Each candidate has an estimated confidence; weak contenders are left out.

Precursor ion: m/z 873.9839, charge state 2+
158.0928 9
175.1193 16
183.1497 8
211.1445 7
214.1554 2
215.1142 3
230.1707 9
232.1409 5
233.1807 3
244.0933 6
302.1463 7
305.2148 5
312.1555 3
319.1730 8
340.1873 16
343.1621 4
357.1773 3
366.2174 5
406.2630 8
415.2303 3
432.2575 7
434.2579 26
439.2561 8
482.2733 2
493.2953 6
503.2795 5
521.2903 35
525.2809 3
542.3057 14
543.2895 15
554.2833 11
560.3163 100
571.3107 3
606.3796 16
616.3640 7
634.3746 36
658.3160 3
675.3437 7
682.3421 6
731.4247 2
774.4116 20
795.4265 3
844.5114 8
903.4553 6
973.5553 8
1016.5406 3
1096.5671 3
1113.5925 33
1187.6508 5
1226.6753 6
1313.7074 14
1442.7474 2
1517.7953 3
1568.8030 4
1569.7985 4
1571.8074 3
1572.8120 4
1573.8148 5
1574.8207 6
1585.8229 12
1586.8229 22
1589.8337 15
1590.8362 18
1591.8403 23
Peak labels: y1 175.1193; y2 232.1409; y3 319.1730; y4 432.2575; y5 560.3163; y6 675.3437; y7 774.4116; y8 903.4553; y9 1016.5406; y10 1113.5925; y11 1226.6753; y12 1313.7074; b1 434.2579; b2 521.2903; b3 634.3746; b4 731.4247; b5 844.5114; b6 973.5553; b8 1187.6508; y1-17 158.0928; y2-17 215.1142; y3-17 302.1463; y4-17 415.2303; y5-18 542.3057; y5-17 543.2895; y6-17 658.3160; y10-17 1096.5671; b2-18 503.2795; b3-18 616.3640; a1 406.2630; a2 493.2953; a3 606.3796; internal-LP-28 183.1497; internal-LP 211.1445; internal-DQ 244.0933; internal-PIE 340.1873; internal-VDQ 343.1621; internal-DQL 357.1773; internal-PIEV 439.2561; internal-PIEVD 554.2833; internal-PIEVDQ 682.3421; intact tag 305.2148
What it could be:
1. [+304.2071]-ESLPIEVDQLSGR | almost certain, 99%
Modifications: a TMTpro tag on the N-terminus
Formula: C69[13C]7H128N18[15N]2O26
Calculated monoisotopic mass: 1745.9484 Da
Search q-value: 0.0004
Observed mass: 1745.953 Da
Stretches of unproven order: none

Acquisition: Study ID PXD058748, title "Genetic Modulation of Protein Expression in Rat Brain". The sample was taken from Rattus norvegicus. Conditions of this sample: material: whole brain. Digestion: trypsin. Which instrument and fragmentation? Orbitrap Fusion and HCD.